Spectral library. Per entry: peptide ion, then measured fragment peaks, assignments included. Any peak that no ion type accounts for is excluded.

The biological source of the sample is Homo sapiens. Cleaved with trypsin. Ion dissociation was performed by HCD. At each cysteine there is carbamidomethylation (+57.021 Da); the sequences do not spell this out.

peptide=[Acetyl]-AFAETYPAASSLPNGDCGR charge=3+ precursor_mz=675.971
1301.587 | 9 = y13
1204.528 | 4 = y12
1133.495 | 7 = y11
1062.457 | 10 = y10
975.424 | 6 = y9
888.390 | 6 = y8
775.313 | 100 = y7
758.286 | 5 = y7-NH3
732.831 | 3 = y14++
707.302 | 12 = b6-H2O
678.260 | 8 = y6
651.297 | 11 = y13++
564.218 | 7 = y5
562.250 | 5 = b5
544.239 | 17 = b5-H2O
392.170 | 12 = y3
388.160 | 20 = y7++
379.648 | 3 = y7-NH3++
348.155 | 5 = internal FAE
332.160 | 27 = b3
327.166 | 4 = internal PAAS
302.134 | 3 = internal AET
284.124 | 5 = internal AET-H2O
261.123 | 38 = b2
240.133 | 7 = internal PAA
219.113 | 4 = internal FA
212.102 | 2 = internal PN
201.087 | 4 = internal AE
Match confidence: 0.99

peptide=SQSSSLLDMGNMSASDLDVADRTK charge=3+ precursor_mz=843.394
1277.634 | 17 = y12
1190.590 | 8 = y11
1157.042 | 53 = y22++
1148.042 | 11 = y22-H2O++
1119.567 | 13 = y10
1113.530 | 19 = y21++
1070.015 | 20 = y20++
1032.534 | 12 = y9
1026.994 | 29 = y19++ isotope
1026.497 | 20 = y19++
969.951 | 55 = y18++
917.503 | 16 = y8
913.911 | 54 = y17++ isotope
913.408 | 36 = y17++
856.400 | 39 = y16++ isotope
855.899 | 34 = y16++
804.420 | 10 = y7
790.378 | 27 = y15++
689.399 | 19 = y6
590.333 | 15 = y5
519.289 | 8 = y4
404.264 | 16 = y3
342.203 | 10 = internal LLD
303.132 | 23 = b3
285.120 | 10 = b3-H2O
216.099 | 100 = b2
201.124 | 21 = internal SL
199.072 | 18 = b2-NH3
173.130 | 28 = internal SL-CO
147.113 | 9 = y1
Match confidence: 0.99

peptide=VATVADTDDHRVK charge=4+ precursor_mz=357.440
769.404 | 27 = y6
654.376 | 27 = y5
578.298 | 13 = y10++
569.294 | 14 = y10-H2O++
539.348 | 89 = y4
528.764 | 62 = y9++
519.759 | 61 = y9-H2O++
493.245 | 82 = y8++
484.240 | 57 = y8-H2O++
435.730 | 90 = y7++
426.725 | 40 = y7-H2O++
402.288 | 27 = y3
385.206 | 35 = y6++
376.201 | 19 = y6-H2O++
371.233 | 13 = b4
353.222 | 50 = b4-H2O
343.238 | 14 = a4
327.692 | 38 = y5++
318.686 | 16 = y5-H2O++
272.164 | 56 = b3
270.178 | 40 = y4++
254.153 | 100 = b3-H2O
246.184 | 8 = y2
217.085 | 21 = internal DT
201.126 | 14 = internal TV
199.075 | 14 = internal DT-H2O
189.089 | 30 = internal DT-CO
187.073 | 17 = internal AD
183.115 | 10 = internal TV-H2O
173.131 | 68 = internal TV-CO
173.094 | 14 = internal AT
171.115 | 48 = b2
147.114 | 29 = y1
145.099 | 16 = internal AT-CO
143.120 | 38 = a2
130.088 | 16 = y1-NH3
129.104 | 43 = y1-H2O
110.073 | 12 = imm. H
Match confidence: 0.99

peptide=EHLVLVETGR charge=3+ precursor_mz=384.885
592.348 | 49 = b5
564.354 | 11 = a5
561.301 | 24 = y5
479.263 | 58 = b4
462.232 | 100 = y4
451.268 | 9 = a4
444.223 | 47 = y4-H2O
380.194 | 72 = b3
362.186 | 20 = b3-H2O
333.190 | 77 = y3
267.110 | 45 = b2
249.099 | 23 = b2-H2O
232.141 | 22 = y2
222.615 | 9 = y4-H2O++
215.115 | 9 = y2-NH3
175.120 | 45 = y1
158.093 | 18 = y1-NH3
112.087 | 4 = imm. R-NH3
110.072 | 20 = imm. H
102.056 | 35 = a1
Match confidence: 0.99